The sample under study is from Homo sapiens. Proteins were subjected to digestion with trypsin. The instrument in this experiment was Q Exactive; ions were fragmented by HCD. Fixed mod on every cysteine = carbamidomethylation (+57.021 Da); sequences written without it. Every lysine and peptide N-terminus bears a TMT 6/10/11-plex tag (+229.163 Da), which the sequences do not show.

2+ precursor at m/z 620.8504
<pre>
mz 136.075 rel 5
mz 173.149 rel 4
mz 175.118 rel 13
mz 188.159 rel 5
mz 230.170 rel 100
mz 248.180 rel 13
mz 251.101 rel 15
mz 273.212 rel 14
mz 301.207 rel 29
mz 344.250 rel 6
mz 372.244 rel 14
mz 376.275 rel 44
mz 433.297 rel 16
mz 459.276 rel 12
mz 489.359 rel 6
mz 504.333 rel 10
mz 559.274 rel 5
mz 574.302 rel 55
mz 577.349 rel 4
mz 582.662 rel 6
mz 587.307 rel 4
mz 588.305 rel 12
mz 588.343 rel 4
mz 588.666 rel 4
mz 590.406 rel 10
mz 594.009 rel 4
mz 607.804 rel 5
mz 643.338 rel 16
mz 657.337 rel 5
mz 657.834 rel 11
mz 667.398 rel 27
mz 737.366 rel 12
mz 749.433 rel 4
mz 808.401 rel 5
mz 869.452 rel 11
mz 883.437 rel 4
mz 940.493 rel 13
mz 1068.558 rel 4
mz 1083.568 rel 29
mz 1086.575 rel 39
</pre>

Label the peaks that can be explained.
y1 +K (376.275) | y2 +G (433.297) | y3 +A (504.333) | y4 +Y (667.398) | y6 +SD (869.452) | y7 +A (940.493) | b1 +A (301.207) | b2 +A (372.244) | b3 +S (459.276) | b4 +D (574.302) | b5 +Y (737.366) | b6 +A (808.401) | a1 (273.212) | a2 (344.250) | immonium Y (136.075) | tag ion (230.170)

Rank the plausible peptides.
AASDYAGK (99%)

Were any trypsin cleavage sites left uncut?
Missed sites: 0.

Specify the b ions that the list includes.
b1, b2, b3, b4, b5 and b6.